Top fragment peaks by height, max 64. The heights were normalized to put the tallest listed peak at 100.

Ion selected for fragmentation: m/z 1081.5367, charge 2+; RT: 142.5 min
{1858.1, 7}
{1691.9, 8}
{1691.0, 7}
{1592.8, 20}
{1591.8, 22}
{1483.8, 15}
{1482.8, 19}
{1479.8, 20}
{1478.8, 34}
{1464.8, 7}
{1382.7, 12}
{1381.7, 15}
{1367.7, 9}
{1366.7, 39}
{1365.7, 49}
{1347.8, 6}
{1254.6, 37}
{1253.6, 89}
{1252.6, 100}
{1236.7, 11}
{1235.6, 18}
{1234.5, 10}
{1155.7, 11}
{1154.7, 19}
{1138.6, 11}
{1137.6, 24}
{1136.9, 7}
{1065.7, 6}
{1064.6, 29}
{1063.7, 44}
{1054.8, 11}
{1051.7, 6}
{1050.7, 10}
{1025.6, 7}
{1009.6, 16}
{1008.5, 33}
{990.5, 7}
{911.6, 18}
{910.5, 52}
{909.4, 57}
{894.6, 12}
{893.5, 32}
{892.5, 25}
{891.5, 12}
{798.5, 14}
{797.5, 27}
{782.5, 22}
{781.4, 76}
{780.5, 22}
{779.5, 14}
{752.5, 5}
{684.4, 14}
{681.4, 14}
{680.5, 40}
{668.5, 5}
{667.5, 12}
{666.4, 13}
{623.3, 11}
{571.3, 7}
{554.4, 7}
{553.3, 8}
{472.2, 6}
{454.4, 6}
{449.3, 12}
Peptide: ENEVVLLIDEVQTGC[Propionamide]GSTGK 85%; else something else 15%
Mods: propionamide on C15
Calculated monoisotopic mass: 2161.0573 Da
Backbone bonds with an ion: 13 of 19
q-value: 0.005
Measured neutral mass: 2161.059 Da
Residues the ladder does not order: E1-V4, G16-S17, T18-K20
Fragment matches: [(449.3, "y5"), (623.3, "y6"), (680.5, "y7"), (781.4, "y8"), (909.4, "y9"), (1008.5, "y10"), (1137.6, "y11"), (1252.6, "y12"), (1365.7, "y13"), (1478.8, "y14"), (1591.8, "y15"), (1691.0, "y16"), (472.2, "b4"), (571.3, "b5"), (684.4, "b6"), (797.5, "b7"), (1025.6, "b9"), (1154.7, "b10"), (1381.7, "b12"), (1482.8, "b13"), (1858.1, "b17"), (891.5, "y9-H2O"), (990.5, "y10-H2O"), (1234.5, "y12-H2O"), (1347.8, "y13-H2O"), (454.4, "b4-H2O"), (553.3, "b5-H2O"), (666.4, "b6-H2O"), (779.5, "b7-H2O"), (780.5, "b7-NH3"), (893.5, "b8-NH3"), (1464.8, "b13-H2O"), (892.5, "y9-NH3 or b8-H2O"), (1235.6, "b11-H2O or y12-NH3"), (681.4, "y7 isotope"), (782.5, "y8 isotope"), (798.5, "b7 isotope"), (894.6, "b8-NH3 isotope"), (1009.6, "y10 isotope"), (1138.6, "y11 isotope"), (1155.7, "b10 isotope"), (1366.7, "y13 isotope"), (1382.7, "b12 isotope"), (1479.8, "y14 isotope"), (1483.8, "b13 isotope"), (1592.8, "y15 isotope"), (1691.9, "y16 isotope")]

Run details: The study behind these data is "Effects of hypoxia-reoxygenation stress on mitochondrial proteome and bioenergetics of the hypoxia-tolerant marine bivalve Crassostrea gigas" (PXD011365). Species of origin: Magallana gigas. Sample details: material: gill mitochondria; extract: phosphoprotein-enriched mitochondrial proteins. Protein digestion was performed with trypsin. Method used for fragmentation: CID. Fragment masses are of low resolution, good to about 0.5 m/z.